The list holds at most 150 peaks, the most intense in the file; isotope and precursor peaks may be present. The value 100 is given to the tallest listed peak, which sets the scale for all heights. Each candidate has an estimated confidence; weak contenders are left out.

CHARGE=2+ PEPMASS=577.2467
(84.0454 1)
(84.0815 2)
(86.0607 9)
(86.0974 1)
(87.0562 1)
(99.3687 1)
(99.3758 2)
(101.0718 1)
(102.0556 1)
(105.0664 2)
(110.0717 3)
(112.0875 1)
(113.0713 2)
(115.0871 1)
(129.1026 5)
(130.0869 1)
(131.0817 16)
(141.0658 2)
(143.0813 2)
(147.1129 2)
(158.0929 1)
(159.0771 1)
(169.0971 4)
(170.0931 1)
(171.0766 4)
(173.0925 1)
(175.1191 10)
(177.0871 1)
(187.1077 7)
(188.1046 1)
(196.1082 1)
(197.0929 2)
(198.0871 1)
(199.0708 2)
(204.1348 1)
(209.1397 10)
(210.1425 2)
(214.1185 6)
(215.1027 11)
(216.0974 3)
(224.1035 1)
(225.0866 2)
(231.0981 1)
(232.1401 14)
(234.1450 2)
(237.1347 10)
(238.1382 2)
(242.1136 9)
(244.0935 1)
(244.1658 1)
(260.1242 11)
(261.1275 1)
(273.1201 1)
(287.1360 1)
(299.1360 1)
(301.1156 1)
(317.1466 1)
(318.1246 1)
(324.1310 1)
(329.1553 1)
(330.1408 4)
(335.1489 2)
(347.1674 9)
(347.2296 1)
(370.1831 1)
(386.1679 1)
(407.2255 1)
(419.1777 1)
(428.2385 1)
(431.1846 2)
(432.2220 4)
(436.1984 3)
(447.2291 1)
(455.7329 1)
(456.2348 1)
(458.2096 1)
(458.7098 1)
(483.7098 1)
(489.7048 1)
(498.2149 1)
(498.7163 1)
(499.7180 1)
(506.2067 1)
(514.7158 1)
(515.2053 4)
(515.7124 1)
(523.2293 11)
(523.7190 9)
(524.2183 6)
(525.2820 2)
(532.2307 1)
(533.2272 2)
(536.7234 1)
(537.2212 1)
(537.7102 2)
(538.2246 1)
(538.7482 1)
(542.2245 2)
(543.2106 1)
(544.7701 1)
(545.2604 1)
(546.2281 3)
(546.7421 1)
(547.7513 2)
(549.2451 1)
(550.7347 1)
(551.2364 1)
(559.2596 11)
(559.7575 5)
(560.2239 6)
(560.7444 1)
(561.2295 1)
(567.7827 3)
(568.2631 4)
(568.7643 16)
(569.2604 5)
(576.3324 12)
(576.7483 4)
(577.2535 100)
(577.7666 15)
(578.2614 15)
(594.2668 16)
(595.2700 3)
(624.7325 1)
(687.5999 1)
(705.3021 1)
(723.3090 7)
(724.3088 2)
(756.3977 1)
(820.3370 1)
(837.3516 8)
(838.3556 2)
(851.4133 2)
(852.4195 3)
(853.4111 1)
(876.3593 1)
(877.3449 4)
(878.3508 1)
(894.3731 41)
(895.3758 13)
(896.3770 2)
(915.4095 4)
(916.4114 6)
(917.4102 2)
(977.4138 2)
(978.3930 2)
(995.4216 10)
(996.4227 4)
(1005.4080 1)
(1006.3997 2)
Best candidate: [+57.0215]-TTGNEASTC[+57.0215]R [likely]
Labelled peaks:
* 84.0454 = imm E-H2O
* 87.0562 = imm N
* 102.0556 = imm E
* 112.0875 = imm R-NH3
* 131.0817 = a1
* 158.0929 = y1-NH3
* 159.0771 = b1
* 175.1191 = y1
* 216.0974 = internal-NE-CO
* 242.1136 = b2-H2O
* 244.0935 = internal-NE
* 260.1242 = b2
* 261.1275 = b2 M+1
* 273.1201 = internal-TGN
* 299.1360 = b3-H2O
* 301.1156 = internal-GNE
* 317.1466 = b3
* 318.1246 = y2-NH3
* 335.1489 = y2
* 419.1777 = y7++
* 431.1846 = b4
* 436.1984 = y3
* 489.7048 = y9-NH3++
* 498.2149 = y9++
* 498.7163 = y9++ M+1
* 506.2067 = y4-NH3
* 523.2293 = y4
* 542.2245 = b5-H2O
* 543.2106 = b5-NH3
* 577.2535 = precursor++
* 594.2668 = y5
* 595.2700 = y5 M+1
* 705.3021 = y6-H2O
* 723.3090 = y6
* 724.3088 = y6 M+1
* 837.3516 = y7
* 838.3556 = y7 M+1
* 876.3593 = y8-H2O
* 877.3449 = y8-NH3
* 878.3508 = y8-NH3 M+1
* 894.3731 = y8
* 895.3758 = y8 M+1
* 896.3770 = y8 M+2
* 977.4138 = y9-H2O
* 978.3930 = y9-NH3
* 995.4216 = y9
* 996.4227 = y9 M+1

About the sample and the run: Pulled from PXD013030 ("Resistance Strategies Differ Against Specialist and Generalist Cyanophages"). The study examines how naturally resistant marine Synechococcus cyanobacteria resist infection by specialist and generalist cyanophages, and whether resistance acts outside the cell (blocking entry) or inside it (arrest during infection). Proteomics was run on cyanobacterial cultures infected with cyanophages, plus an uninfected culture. Experimental condition: organism: Synechococcus; treatment: cyanophage infection. Digestion was done with trypsin. Run on Q Exactive, fragmented with HCD.